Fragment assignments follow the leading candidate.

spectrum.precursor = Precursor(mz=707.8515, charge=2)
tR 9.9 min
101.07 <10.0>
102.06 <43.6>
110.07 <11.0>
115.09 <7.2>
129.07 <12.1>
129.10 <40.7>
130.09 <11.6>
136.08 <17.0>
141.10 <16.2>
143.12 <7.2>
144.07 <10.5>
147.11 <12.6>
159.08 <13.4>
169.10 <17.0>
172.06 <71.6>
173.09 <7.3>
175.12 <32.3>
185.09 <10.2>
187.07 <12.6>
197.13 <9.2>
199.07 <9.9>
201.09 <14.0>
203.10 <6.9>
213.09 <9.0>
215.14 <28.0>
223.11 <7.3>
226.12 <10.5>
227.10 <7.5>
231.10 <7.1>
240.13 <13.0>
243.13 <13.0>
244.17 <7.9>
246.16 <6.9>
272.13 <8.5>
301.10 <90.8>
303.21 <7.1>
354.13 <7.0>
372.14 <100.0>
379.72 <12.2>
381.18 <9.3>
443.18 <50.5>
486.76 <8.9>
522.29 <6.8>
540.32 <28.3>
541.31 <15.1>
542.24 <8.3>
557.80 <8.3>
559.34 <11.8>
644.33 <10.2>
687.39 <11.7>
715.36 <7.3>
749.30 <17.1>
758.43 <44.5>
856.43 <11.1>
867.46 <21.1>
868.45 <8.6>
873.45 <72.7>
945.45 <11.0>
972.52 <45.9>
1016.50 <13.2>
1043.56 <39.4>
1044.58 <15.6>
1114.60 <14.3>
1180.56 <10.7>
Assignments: imm Q 101.07 | imm E 102.06 | a1 144.07 | int(DA-28) 159.08 | b1 172.06 | int(EA-28) 173.09 | y1 175.12 | int(DA) 187.07 | int(EA) 201.09 | int(EAA) 272.13 | b2 301.10 | y2 303.21 | b3-18 354.13 | b3 372.14 | y6^2+ 379.72 | b4 443.18 | y8^2+ 486.76 | y9^2+ 522.29 | b5 542.24 | y10^2+ 557.80 | y4 559.34 | y5 687.39 | y6 758.43 | y7-17 856.43 | y7 873.45 | y8 972.52 | y9 1043.56 | y10 1114.60
First choice: (+42.01)-EEAAVDAQQQKR
Certainty: very strong
PTMs: acetylation on the N-terminus
Elemental formula: C57H95N19O23
Mass error: +2.6 ppm
Share of listed intensity explained: 62%
Bonds covered: 10 of 11
Organism: Homo sapiens
Precursor neutral mass: 1413.688 Da

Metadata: The sample derives from Homo sapiens. Post-mortem brain tissue from a person with dementia was separated by ultracentrifugation into soluble and aggregated (amyloidal plaque) protein fractions to profile their proteomes and protein deamidation. Tryptic peptides of each preparation were fractionated by ERLIC and each fraction analysed by LC-MS/MS. The sample: run type: fraction series; material: post-mortem brain tissue; clinical group: dementia; fraction: ERLIC fraction 11. The sample was digested using trypsin. Precursor fragmentation: HCD.